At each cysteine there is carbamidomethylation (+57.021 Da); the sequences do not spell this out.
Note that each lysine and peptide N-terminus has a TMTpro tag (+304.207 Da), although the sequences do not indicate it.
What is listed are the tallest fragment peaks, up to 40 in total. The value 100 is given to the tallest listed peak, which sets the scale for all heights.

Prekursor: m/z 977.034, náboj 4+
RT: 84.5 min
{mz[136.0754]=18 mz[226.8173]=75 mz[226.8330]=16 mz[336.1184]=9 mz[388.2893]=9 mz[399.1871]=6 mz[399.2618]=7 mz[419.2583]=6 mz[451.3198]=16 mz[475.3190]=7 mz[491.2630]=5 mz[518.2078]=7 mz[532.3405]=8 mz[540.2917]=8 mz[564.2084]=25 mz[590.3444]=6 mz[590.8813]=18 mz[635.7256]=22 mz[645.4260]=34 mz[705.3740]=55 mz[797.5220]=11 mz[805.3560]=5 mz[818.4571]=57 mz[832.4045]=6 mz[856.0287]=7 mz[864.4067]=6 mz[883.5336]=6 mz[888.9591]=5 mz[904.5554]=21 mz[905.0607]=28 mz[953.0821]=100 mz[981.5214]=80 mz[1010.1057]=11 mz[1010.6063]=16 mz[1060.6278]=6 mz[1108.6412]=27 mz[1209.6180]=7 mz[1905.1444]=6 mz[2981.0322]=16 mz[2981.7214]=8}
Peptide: AVDDIYPMYGDLQTNPPGLKPQAGSVLLAPR, 0.90
Calculated mass: 3904.1054 Da
Matched intensity: 67%
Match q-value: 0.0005
Precursor neutral mass: 3904.107 Da
Stretches of unproven order: A1-V2, P7-M8, Y9-Q13, G18-K20, P21-Q22, A23-R31
Annotated peaks: 136.0754: Y immonium, 336.1184: int. YGD, 475.3190: b2, 564.2084: int. PMYGD, 590.3444: b3, 635.7256: y16^3, 705.3740: b4, 797.5220: int. PPGLK, 818.4571: b5, 856.0287: y14^2, 883.5336: y9, 904.5554: y15^2, 905.0607: y15^2 13C, 953.0821: y16^2, 981.5214: b6, 1010.1057: y17^2, 1010.6063: y17^2 13C, 1060.6278: y18^2, 1108.6412: y11, 1209.6180: b8, 1905.1444: y16

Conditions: Proteins were proteolysed with trypsin. Recorded on Orbitrap Fusion Lumos.